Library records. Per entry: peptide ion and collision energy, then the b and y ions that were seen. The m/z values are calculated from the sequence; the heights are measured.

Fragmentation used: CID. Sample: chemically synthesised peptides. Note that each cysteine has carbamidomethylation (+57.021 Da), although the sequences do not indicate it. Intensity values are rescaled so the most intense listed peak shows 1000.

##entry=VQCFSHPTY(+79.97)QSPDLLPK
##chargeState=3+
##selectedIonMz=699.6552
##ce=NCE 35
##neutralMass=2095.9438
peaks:
- (228.134, 60) = b2
- (244.166, 40) = y2
- (341.710, 10) = y6++
- (357.250, 20) = y3
- (388.165, 30) = b3
- (428.692, 20) = b7++
- (470.334, 50) = y4
- (535.233, 30) = b4
- (570.770, 20) = y9++
- (585.361, 30) = y5
- (600.731, 40) = b9++
- (621.294, 30) = y10++
- (622.265, 20) = b5
- (664.760, 80) = b10++
- (669.821, 160) = y11++
- (682.413, 300) = y6
- (708.276, 20) = b11++
- (738.350, 30) = y12++
- (759.324, 70) = b6
- (769.445, 50) = y7
- (781.866, 70) = y13++
- (814.316, 40) = b13++
- (855.400, 170) = y14++
- (856.377, 40) = b7
- (870.858, 30) = b14++
- (897.504, 30) = y8
- (927.400, 380) = b15++
- (935.416, 1000) = y15++
- (957.425, 20) = b8
- (975.926, 30) = b16++
- (999.445, 10) = y16++
- (1338.634, 20) = y11

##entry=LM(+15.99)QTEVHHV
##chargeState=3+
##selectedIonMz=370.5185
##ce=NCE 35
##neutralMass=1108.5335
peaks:
- (118.086, 70) = y1
- (196.606, 85) = y3++
- (246.140, 732) = y4++
- (255.145, 211) = y2
- (261.127, 155) = b2
- (310.661, 85) = y5++
- (361.185, 718) = y6++
- (389.185, 70) = b3
- (392.204, 465) = y3
- (425.214, 493) = y7++
- (428.205, 28) = b7++
- (490.233, 268) = b4
- (491.272, 521) = y4
- (496.735, 662) = b8++
- (498.732, 1000) = y8++
- (619.276, 282) = b5
- (620.315, 85) = y5
- (721.363, 28) = y6

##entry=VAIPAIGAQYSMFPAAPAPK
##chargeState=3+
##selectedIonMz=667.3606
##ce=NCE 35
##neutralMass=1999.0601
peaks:
- (244.166, 50) = y2
- (277.668, 10) = y6++
- (284.197, 70) = b3
- (326.195, 230) = y7++
- (381.250, 10) = b4
- (399.729, 150) = y8++
- (412.255, 110) = y4
- (452.287, 60) = b5
- (465.249, 30) = y9++
- (483.293, 60) = y5
- (508.765, 40) = y10++
- (554.330, 190) = y6
- (565.371, 140) = b6
- (590.297, 70) = y11++
- (622.392, 170) = b7
- (651.382, 1000) = y7
- (654.326, 160) = y12++
- (689.845, 40) = y13++
- (693.429, 180) = b8
- (718.356, 200) = y14++
- (774.898, 60) = y15++
- (798.451, 250) = y8
- (810.416, 30) = y16++
- (821.488, 60) = b9
- (858.943, 750) = y17++
- (915.485, 30) = y18++
- (929.491, 70) = y9
- (951.003, 30) = y19++
- (984.551, 20) = b10
- (1016.523, 40) = y10
- (1071.583, 80) = b11
- (1179.587, 20) = y11
- (1202.624, 160) = b12
- (1349.692, 70) = b13

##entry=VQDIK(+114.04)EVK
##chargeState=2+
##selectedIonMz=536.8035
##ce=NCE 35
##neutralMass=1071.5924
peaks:
- (228.134, 250) = b2
- (246.181, 60) = y2
- (343.161, 150) = b3
- (375.224, 70) = y3
- (414.217, 260) = b6++
- (423.240, 10) = y6++
- (456.245, 70) = b4
- (463.751, 10) = b7++
- (487.269, 130) = y7++
- (617.362, 280) = y4
- (698.383, 60) = b5
- (730.446, 160) = y5
- (827.426, 110) = b6
- (845.473, 1000) = y6
- (926.494, 140) = b7
- (973.531, 10) = y7

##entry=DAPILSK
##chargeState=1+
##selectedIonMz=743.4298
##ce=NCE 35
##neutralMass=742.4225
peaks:
- (234.145, 30) = y2
- (284.124, 90) = b3
- (347.229, 240) = y3
- (397.208, 200) = b4
- (460.313, 20) = y4
- (510.292, 310) = b5
- (557.366, 690) = y5
- (597.324, 120) = b6
- (628.403, 1000) = y6

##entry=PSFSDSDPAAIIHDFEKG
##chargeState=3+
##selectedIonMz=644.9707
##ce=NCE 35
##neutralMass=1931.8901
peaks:
- (185.092, 20) = b2
- (204.134, 10) = y2
- (332.160, 30) = b3
- (333.177, 20) = y3
- (366.669, 70) = y6++
- (419.193, 40) = b4
- (423.211, 50) = y7++
- (479.753, 60) = y8++
- (480.245, 110) = y4
- (515.272, 80) = y9++
- (534.219, 120) = b5
- (550.790, 100) = y10++
- (595.272, 170) = y5
- (599.317, 810) = y11++
- (621.251, 160) = b6
- (656.830, 30) = y12++
- (669.820, 50) = b13++
- (700.346, 300) = y13++
- (727.333, 110) = b14++
- (732.331, 300) = y6
- (736.278, 320) = b7
- (757.860, 280) = y14++
- (800.868, 60) = b15++
- (801.376, 600) = y15++
- (833.331, 30) = b8
- (845.415, 270) = y7
- (865.389, 340) = b16++
- (874.910, 1000) = y16++
- (904.368, 90) = b9
- (918.426, 540) = y17++
- (929.436, 10) = b17++
- (958.499, 100) = y8
- (975.405, 140) = b10
- (1029.536, 70) = y9
- (1088.490, 80) = b11
- (1100.573, 40) = y10
- (1197.626, 100) = y11
- (1201.573, 20) = b12

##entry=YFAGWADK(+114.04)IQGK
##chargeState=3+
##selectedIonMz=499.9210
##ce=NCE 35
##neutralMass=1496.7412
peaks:
- (204.134, 40) = y2
- (311.139, 190) = b2
- (332.193, 40) = y3
- (344.211, 40) = y5++
- (382.176, 30) = b3
- (401.725, 50) = y6++
- (437.243, 40) = y7++
- (445.277, 60) = y4
- (530.283, 50) = y8++
- (558.793, 170) = y9++
- (594.312, 1000) = y10++
- (625.277, 30) = b5
- (667.846, 150) = y11++
- (687.415, 20) = y5
- (696.314, 20) = b6
- (802.442, 40) = y6
- (811.341, 10) = b7
- (873.479, 30) = y7

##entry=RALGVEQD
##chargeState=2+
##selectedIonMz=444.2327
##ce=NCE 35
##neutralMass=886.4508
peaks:
- (134.045, 50) = y1
- (228.146, 70) = b2
- (249.163, 30) = b5++
- (262.103, 210) = y2
- (313.685, 180) = b6++
- (341.230, 80) = b3
- (377.714, 610) = b7++
- (391.146, 400) = y3
- (398.251, 50) = b4
- (490.214, 10) = y4
- (497.319, 1000) = b5
- (547.236, 60) = y5
- (626.362, 490) = b6
- (660.320, 90) = y6
- (754.421, 230) = b7

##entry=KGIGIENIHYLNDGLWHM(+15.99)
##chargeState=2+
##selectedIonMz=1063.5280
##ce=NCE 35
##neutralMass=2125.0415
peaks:
- (303.112, 69) = y2
- (469.313, 69) = b5
- (489.191, 138) = y3
- (598.356, 103) = b6
- (659.297, 655) = y5
- (712.399, 69) = b7
- (774.324, 103) = y6
- (819.436, 103) = b15++
- (825.483, 379) = b8
- (888.367, 241) = y7
- (912.476, 241) = b16++
- (914.428, 138) = y15++
- (962.542, 517) = b9
- (970.970, 69) = y16++
- (981.005, 724) = b17++
- (999.481, 965) = y17++
- (1001.451, 310) = y8
- (1125.605, 379) = b10
- (1164.514, 345) = y9
- (1238.689, 448) = b11
- (1301.573, 414) = y10
- (1352.732, 138) = b12
- (1414.657, 69) = y11
- (1467.759, 1000) = b13
- (1524.781, 34) = b14
- (1528.700, 138) = y12
- (1637.865, 276) = b15
- (1657.743, 69) = y13
- (1823.944, 345) = b16

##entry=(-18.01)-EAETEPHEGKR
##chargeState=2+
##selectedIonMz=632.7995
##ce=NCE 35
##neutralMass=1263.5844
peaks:
- (312.119, 30) = b3
- (313.672, 30) = y5++
- (360.235, 130) = y3
- (362.198, 180) = y6++
- (413.167, 90) = b4
- (477.244, 140) = y8++
- (489.278, 120) = y4
- (541.765, 20) = y9++
- (542.209, 20) = b5
- (626.337, 40) = y5
- (723.390, 1000) = y6
- (776.321, 60) = b7
- (852.432, 70) = y7
- (905.364, 100) = b8
- (953.480, 20) = y8
- (962.385, 20) = b9
- (1090.480, 80) = b10

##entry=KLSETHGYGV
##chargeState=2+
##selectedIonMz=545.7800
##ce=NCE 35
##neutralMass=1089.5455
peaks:
- (175.108, 60) = y2
- (242.186, 90) = b2
- (317.153, 20) = y6++
- (329.218, 30) = b3
- (338.171, 80) = y3
- (348.687, 40) = b6++
- (377.198, 390) = b7++
- (381.674, 20) = y7++
- (395.193, 90) = y4
- (425.190, 10) = y8++
- (458.261, 140) = b4
- (458.730, 1000) = b8++
- (481.733, 20) = y9++
- (487.241, 650) = b9++
- (532.251, 140) = y5
- (559.309, 40) = b5
- (633.299, 230) = y6
- (696.367, 420) = b6
- (753.389, 240) = b7
- (762.342, 60) = y7
- (849.374, 640) = y8
- (916.452, 110) = b8
- (962.458, 490) = y9
- (973.474, 30) = b9

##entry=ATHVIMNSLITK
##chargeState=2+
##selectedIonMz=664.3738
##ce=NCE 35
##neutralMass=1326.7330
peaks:
- (248.160, 110) = y2
- (310.151, 220) = b3
- (361.245, 50) = y3
- (409.219, 280) = b4
- (474.329, 30) = y4
- (522.303, 180) = b5
- (561.361, 50) = y5
- (578.331, 1000) = y10++
- (591.321, 20) = b11++
- (628.855, 90) = y11++
- (653.344, 70) = b6
- (675.404, 130) = y6
- (767.387, 30) = b7
- (806.444, 430) = y7
- (854.419, 40) = b8
- (919.528, 930) = y8
- (967.503, 60) = b9
- (1018.597, 370) = y9
- (1080.587, 120) = b10
- (1155.655, 20) = y10
- (1181.635, 30) = b11